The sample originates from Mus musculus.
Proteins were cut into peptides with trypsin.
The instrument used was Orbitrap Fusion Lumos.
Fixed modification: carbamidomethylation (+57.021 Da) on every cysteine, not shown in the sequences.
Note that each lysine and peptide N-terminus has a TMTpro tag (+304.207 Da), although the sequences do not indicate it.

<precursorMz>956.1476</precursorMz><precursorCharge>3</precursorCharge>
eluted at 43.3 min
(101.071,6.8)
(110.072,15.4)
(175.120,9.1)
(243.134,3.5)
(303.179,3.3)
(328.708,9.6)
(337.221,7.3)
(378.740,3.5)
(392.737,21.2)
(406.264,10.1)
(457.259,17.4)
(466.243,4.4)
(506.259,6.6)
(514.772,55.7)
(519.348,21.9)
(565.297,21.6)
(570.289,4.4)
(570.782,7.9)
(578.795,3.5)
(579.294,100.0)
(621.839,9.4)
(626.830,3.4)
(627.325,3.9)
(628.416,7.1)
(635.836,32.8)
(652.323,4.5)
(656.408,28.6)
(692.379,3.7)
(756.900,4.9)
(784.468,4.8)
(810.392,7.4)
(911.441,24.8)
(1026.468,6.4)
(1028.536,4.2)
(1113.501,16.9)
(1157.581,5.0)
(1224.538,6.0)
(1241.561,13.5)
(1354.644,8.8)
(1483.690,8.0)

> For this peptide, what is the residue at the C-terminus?
Residue: arginine (R).

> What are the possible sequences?
TIHQEDELIEIQSDTGTWYQR 99%

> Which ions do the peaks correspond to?
y1 at 175.120, y2 at 303.179, y3 at 466.243, y4 at 652.323, y6 at 810.392, y7 at 911.441, y8 at 1026.468, y9 at 1113.501, y10 at 1241.561, y11 at 1354.644, y12 at 1483.690, b1 at 406.264, b2 at 519.348, b3 at 656.408, b3^2 at 328.708, b4 at 784.468, b4^2 at 392.737, b5^2 at 457.259, b6 at 1028.536, b6^2 at 514.772, b7 at 1157.581, b7^2 at 579.294, b8^2 at 635.836, b9^2 at 692.379, b10^2 at 756.900, y10-NH3 at 1224.538, b6-NH3^2 at 506.259, b7-H2O^2 at 570.289, b7-NH3^2 at 570.782, b8-H2O^2 at 626.830, b8-NH3^2 at 627.325, a3 at 628.416, int. EL at 243.134, Q immonium at 101.071, H immonium at 110.072

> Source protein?
Synaptic vesicle glycoprotein 2A (Sv2a, Q9JIS5), residues 399 to 419.

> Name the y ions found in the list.
y1, y2, y3, y4, y6, y7, y8, y9, y10, y11 and y12.

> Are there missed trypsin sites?
None were missed.